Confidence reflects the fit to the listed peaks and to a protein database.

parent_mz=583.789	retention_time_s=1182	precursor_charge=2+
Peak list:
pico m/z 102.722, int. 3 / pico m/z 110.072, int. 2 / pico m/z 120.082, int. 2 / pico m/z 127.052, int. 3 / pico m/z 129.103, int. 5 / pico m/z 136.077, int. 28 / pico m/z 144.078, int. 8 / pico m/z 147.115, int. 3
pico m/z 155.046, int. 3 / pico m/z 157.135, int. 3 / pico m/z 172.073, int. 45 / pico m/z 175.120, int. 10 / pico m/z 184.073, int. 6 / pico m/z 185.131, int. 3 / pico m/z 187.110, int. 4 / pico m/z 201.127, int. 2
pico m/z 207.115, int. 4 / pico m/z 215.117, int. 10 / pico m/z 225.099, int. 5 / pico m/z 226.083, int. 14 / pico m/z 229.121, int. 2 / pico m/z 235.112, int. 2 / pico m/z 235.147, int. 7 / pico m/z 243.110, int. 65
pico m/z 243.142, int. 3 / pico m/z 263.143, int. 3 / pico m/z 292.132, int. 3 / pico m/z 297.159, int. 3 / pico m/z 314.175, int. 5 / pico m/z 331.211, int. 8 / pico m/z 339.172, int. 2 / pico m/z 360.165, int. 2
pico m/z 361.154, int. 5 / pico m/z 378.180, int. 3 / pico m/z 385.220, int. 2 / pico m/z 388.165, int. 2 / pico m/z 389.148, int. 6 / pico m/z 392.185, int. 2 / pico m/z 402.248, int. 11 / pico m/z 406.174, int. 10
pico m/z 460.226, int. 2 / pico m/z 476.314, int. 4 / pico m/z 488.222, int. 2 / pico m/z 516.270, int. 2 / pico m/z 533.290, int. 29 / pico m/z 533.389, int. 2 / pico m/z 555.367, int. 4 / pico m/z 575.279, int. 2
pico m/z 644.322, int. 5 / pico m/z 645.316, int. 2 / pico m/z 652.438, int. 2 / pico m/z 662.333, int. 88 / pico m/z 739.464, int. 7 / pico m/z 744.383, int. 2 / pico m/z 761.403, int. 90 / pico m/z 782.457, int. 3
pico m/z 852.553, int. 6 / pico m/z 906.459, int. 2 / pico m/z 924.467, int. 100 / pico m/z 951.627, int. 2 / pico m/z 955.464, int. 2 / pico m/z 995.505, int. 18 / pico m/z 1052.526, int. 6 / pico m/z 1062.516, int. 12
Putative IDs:
* NGAYVEMAGVR [firm]
Chemical formula: C49H79N15O16S
Monoisotopic mass: 1165.5550 Da
Explained intensity: 85%
Bonds covered: 9 of 10
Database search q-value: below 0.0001
Measured neutral mass: 1165.563 Da
Order not shown by the fragments: G9-V10
Assignments:
136.077 Imm-Y
144.078 a2
155.046 b2-NH3
172.073 b2
175.120 y1
201.127 int. VE-CO
207.115 int. AY-CO
215.117 a3
225.099 b3-H2O
226.083 b3-NH3
229.121 int. VE
235.112 int. AY
235.147 int. YV-CO
243.110 b3
263.143 int. YV
292.132 int. GAY
331.211 y3
378.180 a4
385.220 y4-NH3
388.165 b4-H2O
389.148 b4-NH3
392.185 int. YVE
402.248 y4
406.174 b4
488.222 b5-NH3
533.290 y5
575.279 prec-NH3++
644.322 y6-H2O
662.333 y6
744.383 y7-NH3
761.403 y7
906.459 y8-H2O
924.467 y8
995.505 y9
1052.526 y10

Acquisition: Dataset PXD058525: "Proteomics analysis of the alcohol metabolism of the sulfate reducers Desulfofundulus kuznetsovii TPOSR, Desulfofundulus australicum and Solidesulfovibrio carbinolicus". Sample conditions: material: cells; genotype: wild type; treatment: electron donor: ethanol; dose: 20 mM; medium: sulfate basal medium with cobalt and vitamin B12; time: mid-exponential phase. The digest was prepared with trypsin. The peptide ions were fragmented by HCD; the mass spectrometer was Orbitrap Exploris 480.